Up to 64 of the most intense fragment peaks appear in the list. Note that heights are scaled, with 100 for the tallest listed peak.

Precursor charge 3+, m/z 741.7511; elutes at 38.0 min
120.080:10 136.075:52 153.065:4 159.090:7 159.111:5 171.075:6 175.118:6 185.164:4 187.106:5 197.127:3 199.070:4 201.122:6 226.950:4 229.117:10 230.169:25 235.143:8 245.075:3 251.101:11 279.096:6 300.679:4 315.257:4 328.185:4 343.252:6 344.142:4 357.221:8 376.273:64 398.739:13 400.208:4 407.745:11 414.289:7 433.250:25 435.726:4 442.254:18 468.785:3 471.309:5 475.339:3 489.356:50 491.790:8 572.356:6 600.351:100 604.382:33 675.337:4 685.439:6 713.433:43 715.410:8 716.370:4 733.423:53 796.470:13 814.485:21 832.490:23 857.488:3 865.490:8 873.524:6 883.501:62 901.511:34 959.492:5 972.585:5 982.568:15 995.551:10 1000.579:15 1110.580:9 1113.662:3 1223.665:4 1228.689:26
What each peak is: 376.273 is y1 +K[TMT6plex], 489.356 is y2 +I, 604.382 is y3 +D, 733.423 is y4 +E, 832.490 is y5 +V, 995.551 is y6 +Y, 1110.580 is y7 +D, 1223.665 is y8 +I, 343.252 is b1 +[TMT6plex]-L, 414.289 is b2 +A, 471.309 is b3 +G, 600.351 is b4 +E, 713.433 is b5 +I, 814.485 is b6 +T, 901.511 is b7 +S, 1000.579 is b8 +V, 1113.662 is b9 +I, 1228.689 is b10 +D, 715.410 is y4-18, 407.745 is y5-18^2+, 796.470 is b6-18, 883.501 is b7-18, 982.568 is b8-18, 315.257 is a1, 572.356 is a4, 685.439 is a5, 972.585 is a8, 159.111 is SV-28 internal, 187.106 is SV internal, 201.122 is ID-28 internal, 229.117 is ID internal, 245.075 is ED internal, 251.101 is DY-28 internal, 279.096 is DY internal, 328.185 is VID internal, 344.142 is VED internal, 136.075 is imm Y, 230.169 is cleaved tag
Putative IDs:
1. [TMT6plex]-LAGEITSVIDYVEDIK[TMT6plex] | very strong
Mods: a TMT 6/10/11-plex tag on the N-terminus and a TMT 6/10/11-plex tag on K16 | Chemical formula: C95[13C]8H169N19[15N]2O32 | Intensity explained: 81% | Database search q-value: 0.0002 | Precursor neutral mass: 2222.231 Da | Order taken from the database: none

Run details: Proteins were cut into peptides with trypsin. MS/MS fragmentation: HCD.